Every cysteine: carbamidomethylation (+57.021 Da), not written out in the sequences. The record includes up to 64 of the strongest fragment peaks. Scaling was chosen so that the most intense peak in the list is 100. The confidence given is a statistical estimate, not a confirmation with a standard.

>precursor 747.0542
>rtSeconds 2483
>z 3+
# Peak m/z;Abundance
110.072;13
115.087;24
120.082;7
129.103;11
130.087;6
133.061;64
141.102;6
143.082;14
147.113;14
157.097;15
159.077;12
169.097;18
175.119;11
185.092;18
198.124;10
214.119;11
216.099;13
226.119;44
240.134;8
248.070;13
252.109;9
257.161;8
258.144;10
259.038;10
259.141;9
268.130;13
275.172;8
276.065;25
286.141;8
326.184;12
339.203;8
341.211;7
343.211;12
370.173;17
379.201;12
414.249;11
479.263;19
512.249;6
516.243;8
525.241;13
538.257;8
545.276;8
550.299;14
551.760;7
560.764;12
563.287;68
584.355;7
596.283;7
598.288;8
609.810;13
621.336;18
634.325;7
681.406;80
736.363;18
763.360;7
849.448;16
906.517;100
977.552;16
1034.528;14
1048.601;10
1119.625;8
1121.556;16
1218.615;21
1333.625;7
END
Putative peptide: GGHPPGPYSQAAAAAPQPAVAPAR, secure, 99%
Modifications: none | Chemical formula: C99H151N31O29 | Calculated monoisotopic mass: 2238.1294 Da | Error: +5.1 ppm | Intensity explained: 38% | Bonds covered: 13 of 23 | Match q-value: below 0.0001 | Protein: Rabphilin 3A (RPH3A, A0ABI7YCX7) | Position in protein: 368-391 | Residues whose order the peaks leave open: G1-H3, P4-Y8, S9-A11, P16-Q17, P22-A23
What each peak is: 110.072 is Imm-H | 175.119 is y1+ | 214.119 is AAA internal | 240.134 is AAP internal | 252.109 is b3+ | 257.161 is y5++ | 326.184 is y3-NH3+ | 339.203 is PAVA internal | 341.211 is y7++ | 343.211 is y3+ | 414.249 is y4+ | 512.249 is PPGPY internal | 516.243 is b11-H2O++ | 525.241 is b11++ | 551.760 is b12-H2O++ | 560.764 is b12++ | 584.355 is y6+ | 596.283 is b13++ | 681.406 is y7+ | 763.360 is b8+ | 906.517 is y9+ | 977.552 is y10+ | 1048.601 is y11+ | 1119.625 is y12+ | 1333.625 is b15+
Further peaks fit a co-eluting peptide: DCPSGQLDAAGFQK (2+, m/z 747.33): 147.113 is y1+ | 275.172 is y2+ | 276.065 is b2+ | 479.263 is y4+ | 550.299 is y5+ | 621.336 is y6+ | 736.363 is y7+ | 849.448 is y8+ | 1034.528 is y10+ | 1121.556 is y11+ | 1218.615 is y12+

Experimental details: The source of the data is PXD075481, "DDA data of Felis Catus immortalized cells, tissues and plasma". The biological material was derived from Felis catus. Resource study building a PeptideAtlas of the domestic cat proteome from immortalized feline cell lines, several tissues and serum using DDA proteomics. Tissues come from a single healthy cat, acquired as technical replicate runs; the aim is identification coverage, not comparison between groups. Tissue homogenized in 8 M urea, reduced (TCEP), alkylated (iodoacetamide), trypsin digested, C18 cleaned; nanoLC DDA on Q Exactive HF, mostly 4 h gradients, three replicate runs per tissue. Experimental condition: material: brain tissue; health: healthy. Digestion protease: trypsin. The fragmentation method was HCD, and the measurements were made on Q Exactive HF.